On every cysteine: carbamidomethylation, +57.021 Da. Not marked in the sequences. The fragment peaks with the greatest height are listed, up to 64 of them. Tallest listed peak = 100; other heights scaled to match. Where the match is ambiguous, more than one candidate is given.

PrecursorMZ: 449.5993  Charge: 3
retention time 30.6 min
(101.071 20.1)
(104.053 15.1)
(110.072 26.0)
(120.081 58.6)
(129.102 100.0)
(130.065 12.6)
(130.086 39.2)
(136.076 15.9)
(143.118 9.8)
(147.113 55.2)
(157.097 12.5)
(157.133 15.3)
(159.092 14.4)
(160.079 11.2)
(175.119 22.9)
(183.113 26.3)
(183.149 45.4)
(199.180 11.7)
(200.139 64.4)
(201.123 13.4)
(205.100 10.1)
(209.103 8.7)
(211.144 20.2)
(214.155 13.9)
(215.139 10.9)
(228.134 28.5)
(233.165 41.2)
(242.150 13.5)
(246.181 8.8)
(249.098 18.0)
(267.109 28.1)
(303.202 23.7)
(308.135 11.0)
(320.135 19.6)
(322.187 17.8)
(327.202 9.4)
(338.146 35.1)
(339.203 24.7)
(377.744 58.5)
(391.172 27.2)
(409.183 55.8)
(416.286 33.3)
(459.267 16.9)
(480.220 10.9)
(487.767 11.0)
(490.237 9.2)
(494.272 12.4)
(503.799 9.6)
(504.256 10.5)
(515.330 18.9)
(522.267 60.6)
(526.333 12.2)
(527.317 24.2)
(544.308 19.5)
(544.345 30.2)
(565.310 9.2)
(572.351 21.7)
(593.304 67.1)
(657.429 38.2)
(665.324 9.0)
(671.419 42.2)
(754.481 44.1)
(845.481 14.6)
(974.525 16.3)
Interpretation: EHAALAPLQLGVK (confidence 0.99)
Molecular formula: C61H103N17O17; Precursor mass error: +3.2 ppm; Share of listed intensity explained: 61%; Cleavages seen: 11 of 12; Source protein: Aconitate hydratase (Cthe_3158, A3DK74); Protein positions: 536-548; Precursor neutral mass: 1345.776 Da
Fragment ions: 101.071 -> Q immonium | 110.072 -> H immonium | 129.102 -> y(1)-18 | 130.086 -> y(1)-17 | 147.113 -> y(1) | 157.097 -> internal GV | 183.149 -> internal PL-28 | 209.103 -> internal HA | 211.144 -> internal PL | 214.155 -> internal LQ-28 | 242.150 -> internal LQ | 246.181 -> y(2) | 249.098 -> b(2)-18 | 267.109 -> b(2) | 303.202 -> y(3) | 320.135 -> b(3)-18 | 327.202 -> internal AALA | 338.146 -> b(3) | 339.203 -> internal PLQ | 377.744 -> y(7)^2 | 391.172 -> b(4)-18 | 409.183 -> b(4) | 416.286 -> y(4) | 494.272 -> a(5) | 504.256 -> b(5)-18 | 522.267 -> b(5) | 527.317 -> y(5)-17 | 544.345 -> y(5) | 565.310 -> a(6) | 593.304 -> b(6) | 657.429 -> y(6) | 754.481 -> y(7)

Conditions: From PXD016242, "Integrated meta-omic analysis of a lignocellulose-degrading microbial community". Experimental condition: organism: SEM1b microbial consortium (Ruminiclostridium thermocellum, Coprothermobacter proteolyticus, Methanothermobacter thermautotrophicus and others); material: cells from culture; medium: spruce cellulose medium; time: 23 h. Digestion of the proteins employed trypsin. Instrument used: Q Exactive. Fragmentation used: HCD.